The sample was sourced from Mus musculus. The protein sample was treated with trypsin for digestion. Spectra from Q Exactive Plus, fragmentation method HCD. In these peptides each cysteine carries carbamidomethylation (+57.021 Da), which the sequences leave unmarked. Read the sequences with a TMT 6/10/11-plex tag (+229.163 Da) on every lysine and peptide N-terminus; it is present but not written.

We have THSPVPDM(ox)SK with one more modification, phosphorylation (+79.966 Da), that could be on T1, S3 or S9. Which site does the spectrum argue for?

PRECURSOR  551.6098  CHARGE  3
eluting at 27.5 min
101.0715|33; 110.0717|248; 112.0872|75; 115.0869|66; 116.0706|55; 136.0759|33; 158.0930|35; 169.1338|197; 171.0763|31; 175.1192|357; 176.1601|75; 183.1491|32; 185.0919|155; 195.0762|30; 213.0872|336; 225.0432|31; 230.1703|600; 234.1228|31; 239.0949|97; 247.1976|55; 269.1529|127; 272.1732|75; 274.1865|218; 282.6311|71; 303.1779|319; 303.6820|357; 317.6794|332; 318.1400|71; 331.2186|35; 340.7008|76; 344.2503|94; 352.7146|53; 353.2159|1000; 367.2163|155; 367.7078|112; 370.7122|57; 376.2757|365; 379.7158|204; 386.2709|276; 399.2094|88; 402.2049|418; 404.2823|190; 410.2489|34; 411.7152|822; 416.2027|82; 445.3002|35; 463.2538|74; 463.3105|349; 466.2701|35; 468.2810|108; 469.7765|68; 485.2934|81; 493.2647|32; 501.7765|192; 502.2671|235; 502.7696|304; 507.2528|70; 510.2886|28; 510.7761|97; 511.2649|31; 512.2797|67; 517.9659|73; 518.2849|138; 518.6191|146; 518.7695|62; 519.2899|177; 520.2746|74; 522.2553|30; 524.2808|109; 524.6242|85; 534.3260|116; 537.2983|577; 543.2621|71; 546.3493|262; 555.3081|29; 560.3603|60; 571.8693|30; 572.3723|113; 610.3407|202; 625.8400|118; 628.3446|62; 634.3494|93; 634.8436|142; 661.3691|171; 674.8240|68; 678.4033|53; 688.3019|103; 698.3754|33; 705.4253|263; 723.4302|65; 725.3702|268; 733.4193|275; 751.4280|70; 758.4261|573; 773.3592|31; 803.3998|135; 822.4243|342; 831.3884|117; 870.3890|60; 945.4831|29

Localization to S3 is in line with b1 at 331.2186 and b2 at 468.2810; localization to T1 is not. ion(s): y5^2 at 411.7152, y2 at 463.3105 and y5 at 822.4243 | fits: S3 | does not fit: S9. The residue carrying it is S3: THS(ph)PVPDM(ox)SK.

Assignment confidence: very strong
Annotated peaks: imm. H (110.0717); intact tag (230.1703); b3-H3PO4^2 (269.1529); b4-H3PO4^2 (317.6794); b3^2 (318.1400); b1 (331.2186); b5-H3PO4^2 (367.2163); y1 (376.2757); y5-CH4SO^2 (379.7158); y5^2 (411.7152); b5^2 (416.2027); y2-H2O (445.3002); y2 (463.3105); b2 (468.2810); b3-H3PO4 (537.2983); y3 (610.3407); b4-H3PO4 (634.3494); y4-CH4SO (661.3691); y4 (725.3702); b5-H3PO4 (733.4193); y5-CH4SO (758.4261); a5 (803.3998); y5 (822.4243); b5 (831.3884)